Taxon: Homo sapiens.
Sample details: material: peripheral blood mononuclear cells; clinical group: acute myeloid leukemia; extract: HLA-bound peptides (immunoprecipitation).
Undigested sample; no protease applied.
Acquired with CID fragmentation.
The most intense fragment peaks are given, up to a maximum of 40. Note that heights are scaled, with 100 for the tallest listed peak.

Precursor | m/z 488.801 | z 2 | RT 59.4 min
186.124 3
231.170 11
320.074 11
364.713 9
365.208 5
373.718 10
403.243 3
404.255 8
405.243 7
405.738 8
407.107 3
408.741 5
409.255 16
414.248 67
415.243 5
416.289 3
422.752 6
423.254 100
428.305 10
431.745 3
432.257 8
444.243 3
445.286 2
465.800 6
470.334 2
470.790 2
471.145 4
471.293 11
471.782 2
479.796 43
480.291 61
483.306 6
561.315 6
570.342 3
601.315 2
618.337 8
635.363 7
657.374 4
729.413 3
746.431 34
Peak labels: y2 +VL at 231.170 | y4 +GK at 416.289 | b4 at 561.315 | b5 +G at 618.337 | b6 +K at 746.431 | b6++ at 373.718 | b7++ +V at 423.254 | b5-NH3 at 601.315 | b6-H2O++ at 364.713 | b6-NH3++ at 365.208 | b7-H2O++ at 414.248 | precursor-H2O++ at 479.796 | precursor-NH3++ at 480.291 | GK internal at 186.124
ID: QRLYGKVL, highly likely
PTMs: none
Monoisotopic mass: 975.5866 Da
Bond coverage: 4 of 7
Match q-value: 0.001
Organism: Homo sapiens
Residues whose order the peaks leave open: Q1-Y4